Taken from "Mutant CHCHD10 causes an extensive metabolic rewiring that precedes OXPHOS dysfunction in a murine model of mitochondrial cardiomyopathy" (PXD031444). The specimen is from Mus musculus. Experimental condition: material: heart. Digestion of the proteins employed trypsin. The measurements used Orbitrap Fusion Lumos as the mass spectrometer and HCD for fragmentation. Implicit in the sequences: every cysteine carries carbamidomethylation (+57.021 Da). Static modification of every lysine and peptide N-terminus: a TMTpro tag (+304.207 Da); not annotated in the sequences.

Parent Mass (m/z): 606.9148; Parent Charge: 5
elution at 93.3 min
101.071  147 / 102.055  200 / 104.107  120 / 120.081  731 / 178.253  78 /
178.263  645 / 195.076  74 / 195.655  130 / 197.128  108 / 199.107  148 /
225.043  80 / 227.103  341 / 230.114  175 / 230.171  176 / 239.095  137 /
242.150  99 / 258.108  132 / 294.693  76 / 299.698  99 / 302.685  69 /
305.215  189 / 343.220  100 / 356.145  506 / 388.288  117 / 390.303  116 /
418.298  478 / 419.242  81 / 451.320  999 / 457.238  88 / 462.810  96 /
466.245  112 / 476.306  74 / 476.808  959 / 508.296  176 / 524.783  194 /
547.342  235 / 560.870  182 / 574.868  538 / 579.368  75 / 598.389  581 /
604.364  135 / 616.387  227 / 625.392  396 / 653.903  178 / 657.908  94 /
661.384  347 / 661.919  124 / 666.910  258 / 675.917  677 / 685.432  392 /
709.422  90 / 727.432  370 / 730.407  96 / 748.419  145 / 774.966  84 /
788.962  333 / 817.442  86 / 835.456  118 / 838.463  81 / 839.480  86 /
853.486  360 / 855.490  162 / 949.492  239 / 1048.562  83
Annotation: immonium Q (101.07), immonium E (102.06), immonium F (120.08), y_2(2+) (299.70), whole tag (305.22), a_1 (390.30), b_1 (418.30), y_4-H2O(2+) (419.24), y_1 (451.32), b_2 (547.34), y_2 (598.39), b_3 (604.36), b_4 (661.38), y_3-H2O (709.42), y_3 (727.43), b_5-H2O (730.41), b_5 (748.42), b_6-H2O (817.44), b_6 (835.46), y_4-NH3 (838.46), y_4 (855.49), b_7 (949.49), b_8 (1048.56)
Assignment: IEGGSSNVFSM(+15.99)FEQTQIQEFK (99%)
Mods: oxidation on M11
Elemental formula: C122[13C]14H210N28[15N]4O43S
Mass error: +2.5 ppm
Bond coverage: 12 of 20
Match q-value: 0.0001
Precursor neutral mass: 3029.538 Da
Residues the ladder does not order: F9-I17